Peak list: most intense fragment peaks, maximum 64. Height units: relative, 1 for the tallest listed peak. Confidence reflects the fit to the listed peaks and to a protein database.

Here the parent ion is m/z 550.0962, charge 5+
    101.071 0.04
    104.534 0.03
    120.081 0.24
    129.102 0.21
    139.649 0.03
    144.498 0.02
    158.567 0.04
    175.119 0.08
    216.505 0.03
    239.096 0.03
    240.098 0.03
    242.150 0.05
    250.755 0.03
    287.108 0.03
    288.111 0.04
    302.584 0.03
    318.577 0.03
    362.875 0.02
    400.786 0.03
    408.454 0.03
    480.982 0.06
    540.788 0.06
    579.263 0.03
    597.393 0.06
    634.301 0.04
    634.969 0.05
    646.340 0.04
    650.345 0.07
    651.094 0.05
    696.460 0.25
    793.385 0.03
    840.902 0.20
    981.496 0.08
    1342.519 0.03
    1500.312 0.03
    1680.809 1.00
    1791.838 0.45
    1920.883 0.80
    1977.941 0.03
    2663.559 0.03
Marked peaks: y14 1680.809 | y16-NH3 1920.883 | y15-H2O 1791.838 | b6 696.460 | y14++ 840.902 | y8 981.496 | y1 175.119 | y9++ 540.788 | b5 597.393 | internal LQ 242.150 | Q immonium 101.071
What it could be:
1. LKILEVLQEPDNHHVSAEDLYKR (0.90)
Modified residues: none
Theoretical neutral mass: 2745.4450 Da
Precursor error: -0.1 ppm
Matched intensity: 69%
Bonds covered: 6 of 22
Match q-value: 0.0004
Source protein: Ferric uptake regulation protein (fur, P0A9B1)
Position in protein: 20-42
Neutral mass: 2745.445 Da

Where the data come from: The sample was prepared from Escherichia coli. Digest: trypsin. Instrument of acquisition: Q Exactive Plus. Fragment peaks have been charge-reduced to 1+ wherever their charge could be determined.